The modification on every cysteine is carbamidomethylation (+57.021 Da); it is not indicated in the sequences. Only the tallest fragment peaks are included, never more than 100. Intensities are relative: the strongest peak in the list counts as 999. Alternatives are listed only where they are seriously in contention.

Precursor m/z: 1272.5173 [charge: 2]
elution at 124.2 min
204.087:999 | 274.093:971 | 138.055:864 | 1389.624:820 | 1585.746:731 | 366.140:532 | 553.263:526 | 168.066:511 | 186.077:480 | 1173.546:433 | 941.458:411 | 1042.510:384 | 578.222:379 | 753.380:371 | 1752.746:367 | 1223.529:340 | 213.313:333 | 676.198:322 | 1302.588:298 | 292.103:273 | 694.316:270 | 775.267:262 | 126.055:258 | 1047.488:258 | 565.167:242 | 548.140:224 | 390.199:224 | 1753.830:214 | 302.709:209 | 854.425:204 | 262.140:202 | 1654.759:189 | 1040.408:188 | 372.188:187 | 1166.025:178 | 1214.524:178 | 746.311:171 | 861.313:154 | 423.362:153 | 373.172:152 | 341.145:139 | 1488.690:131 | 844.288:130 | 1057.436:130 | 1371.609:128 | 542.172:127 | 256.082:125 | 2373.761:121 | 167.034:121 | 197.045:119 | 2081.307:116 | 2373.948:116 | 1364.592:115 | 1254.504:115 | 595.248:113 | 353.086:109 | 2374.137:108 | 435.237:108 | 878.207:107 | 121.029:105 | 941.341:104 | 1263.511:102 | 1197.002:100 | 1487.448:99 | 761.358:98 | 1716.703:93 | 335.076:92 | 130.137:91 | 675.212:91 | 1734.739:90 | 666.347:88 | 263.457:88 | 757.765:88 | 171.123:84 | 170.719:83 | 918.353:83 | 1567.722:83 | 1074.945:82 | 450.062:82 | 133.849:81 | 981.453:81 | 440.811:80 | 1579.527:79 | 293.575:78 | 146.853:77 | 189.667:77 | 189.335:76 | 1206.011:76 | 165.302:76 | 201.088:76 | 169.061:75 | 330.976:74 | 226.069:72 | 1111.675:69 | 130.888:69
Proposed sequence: QGS[Phospho]PDQVS[Phospho]PVSEMTSTSLYQDK
Conf.: 0.99
Modifications: phosphorylation on S3 and phosphorylation on S8 | Elemental formula: C99H160N26O46P2S | Error: +1.0 ppm | Bond coverage: 16 of 21 | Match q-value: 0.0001 | Species: Homo sapiens | Order taken from the database: Q1-S3, P4-D5, Q6-V7, D21-K22
Peak labels:
* 1389.624 = y12
* 1585.746 = y14
* 553.263 = y4
* 1173.546 = y10
* 941.458 = y8
* 1042.510 = y9
* 753.380 = y6
* 1752.746 = y15
* 1223.529 = precursor-H3PO4++
* 676.198 = b6-NH3
* 1302.588 = y11
* 694.316 = b7-H3PO4
* 775.267 = b7-NH3
* 1047.488 = y19-H3PO4++
* 565.167 = b5
* 548.140 = b5-NH3
* 390.199 = y3
* 1753.830 = y16-H3PO4
* 854.425 = y7
* 262.140 = y2
* 1654.759 = y15-H3PO4
* 372.188 = y3-H2O
* 861.313 = b8-H3PO4
* 373.172 = y3-NH3
* 341.145 = internal PDQ
* 1488.690 = y13
* 1057.436 = b10-H3PO4
* 1371.609 = y12-H2O
* 595.248 = b6-H3PO4
* 353.086 = b3
* 1263.511 = precursor-H2O++
* 335.076 = b3-H2O
* 675.212 = b6-H2O
* 1734.739 = y15-H2O
* 666.347 = y5
* 1567.722 = y14-H2O
* 169.061 = b2-NH3

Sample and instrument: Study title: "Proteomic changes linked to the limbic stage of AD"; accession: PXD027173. Sample: Homo sapiens. The protein sample was treated with trypsin for digestion. Note that the data were acquired on Q Exactive HF with HCD fragmentation.